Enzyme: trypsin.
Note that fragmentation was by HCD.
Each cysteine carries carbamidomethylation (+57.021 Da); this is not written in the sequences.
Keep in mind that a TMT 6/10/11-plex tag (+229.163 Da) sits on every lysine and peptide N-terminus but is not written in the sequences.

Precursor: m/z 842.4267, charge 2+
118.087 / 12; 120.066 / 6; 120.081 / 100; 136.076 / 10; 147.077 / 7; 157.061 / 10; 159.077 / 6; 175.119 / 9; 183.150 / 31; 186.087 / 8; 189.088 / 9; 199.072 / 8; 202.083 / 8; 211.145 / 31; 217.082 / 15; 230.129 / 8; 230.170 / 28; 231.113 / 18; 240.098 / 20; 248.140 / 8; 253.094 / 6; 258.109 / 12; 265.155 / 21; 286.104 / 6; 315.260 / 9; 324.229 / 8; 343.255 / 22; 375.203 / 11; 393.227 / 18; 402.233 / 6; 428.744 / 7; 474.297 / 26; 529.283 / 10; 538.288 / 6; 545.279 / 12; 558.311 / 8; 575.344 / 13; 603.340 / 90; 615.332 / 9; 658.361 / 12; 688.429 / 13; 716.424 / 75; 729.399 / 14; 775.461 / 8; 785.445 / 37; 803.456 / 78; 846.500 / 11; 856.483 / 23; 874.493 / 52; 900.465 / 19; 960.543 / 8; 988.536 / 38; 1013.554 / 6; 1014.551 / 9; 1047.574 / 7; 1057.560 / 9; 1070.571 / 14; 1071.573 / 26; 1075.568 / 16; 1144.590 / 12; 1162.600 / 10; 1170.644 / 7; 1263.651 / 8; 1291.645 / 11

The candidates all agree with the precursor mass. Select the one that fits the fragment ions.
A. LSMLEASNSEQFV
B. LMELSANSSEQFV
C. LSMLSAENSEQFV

Answer: B

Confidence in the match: firm, 99%
Ions assigned:
mz,ion
120.081,imm. F
603.340,b3
803.456,b5
716.424,b4
874.493,b6
988.536,b7
785.445,b5-H2O
230.170,cleaved tag
474.297,b2
856.483,b6-H2O
343.255,b1
265.155,y2
240.098,EQ-H2O internal
1075.568,b8
217.082,SE internal
688.429,a4
575.344,a3
1144.590,b9-H2O
258.109,EQ internal
118.087,y1
1291.645,b10
846.500,a6
375.203,y3-H2O
1162.600,b9
189.088,SE-CO internal
315.260,a1
1057.560,b8-H2O
202.083,NS internal
186.087,AN internal
775.461,a5
1263.651,a10
960.543,a7
199.072,SE-H2O internal
1047.574,a8
159.077,SA internal